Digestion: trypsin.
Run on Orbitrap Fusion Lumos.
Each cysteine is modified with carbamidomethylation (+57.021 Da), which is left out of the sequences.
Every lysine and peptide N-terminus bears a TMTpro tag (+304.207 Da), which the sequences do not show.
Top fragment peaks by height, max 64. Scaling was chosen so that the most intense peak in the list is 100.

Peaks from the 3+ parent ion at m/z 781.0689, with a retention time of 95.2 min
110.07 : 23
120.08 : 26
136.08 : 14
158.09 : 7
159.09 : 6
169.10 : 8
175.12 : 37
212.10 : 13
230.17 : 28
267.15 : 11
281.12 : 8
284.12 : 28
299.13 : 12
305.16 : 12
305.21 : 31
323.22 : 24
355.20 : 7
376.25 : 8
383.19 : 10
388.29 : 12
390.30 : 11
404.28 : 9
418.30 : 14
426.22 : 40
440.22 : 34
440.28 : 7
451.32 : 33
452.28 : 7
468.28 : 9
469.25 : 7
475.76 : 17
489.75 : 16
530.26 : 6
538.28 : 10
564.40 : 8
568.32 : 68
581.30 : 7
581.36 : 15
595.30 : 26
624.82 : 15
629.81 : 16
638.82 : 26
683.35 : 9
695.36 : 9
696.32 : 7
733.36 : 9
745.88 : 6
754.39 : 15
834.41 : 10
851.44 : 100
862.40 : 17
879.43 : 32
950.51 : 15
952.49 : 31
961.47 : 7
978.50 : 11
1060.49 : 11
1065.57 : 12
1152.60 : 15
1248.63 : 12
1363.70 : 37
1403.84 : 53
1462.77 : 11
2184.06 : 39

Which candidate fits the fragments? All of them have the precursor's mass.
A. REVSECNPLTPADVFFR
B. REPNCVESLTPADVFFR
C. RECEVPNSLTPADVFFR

Choice C (RECEVPNSLTPADVFFR).

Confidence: near certain, 99%
Interpreted peaks:
- 851.44: y7
- 568.32: y4
- 426.22: y7^2+
- 175.12: y1
- 1363.70: y12
- 440.22: b4^2+
- 879.43: b4
- 952.49: y8
- 305.21: intact tag
- 284.12: int PAD
- 120.08: immonium F
- 638.82: b8^2+
- 595.30: b7^2+
- 862.40: b4-NH3
- 629.81: b8-H2O^2+
- 489.75: b5^2+
- 950.51: a5
- 1152.60: y10
- 754.39: y6
- 624.82: y11-H2O^2+
- 212.10: int PN
- 1248.63: y11-H2O
- 1065.57: y9
- 305.16: y2-NH3
- 299.13: int PNS
- 978.50: b5
- 1462.77: y13
- 383.19: int PADV
- 834.41: y7-NH3
- 538.28: b6^2+
- 683.35: y5
- 733.36: b3-NH3
- 695.36: b9^2+
- 281.12: int PNS-H2O
- 169.10: int PA
- 961.47: b5-NH3
- 469.25: y3
- 158.09: y1-NH3
- 530.26: int PADVF
- 745.88: b10^2+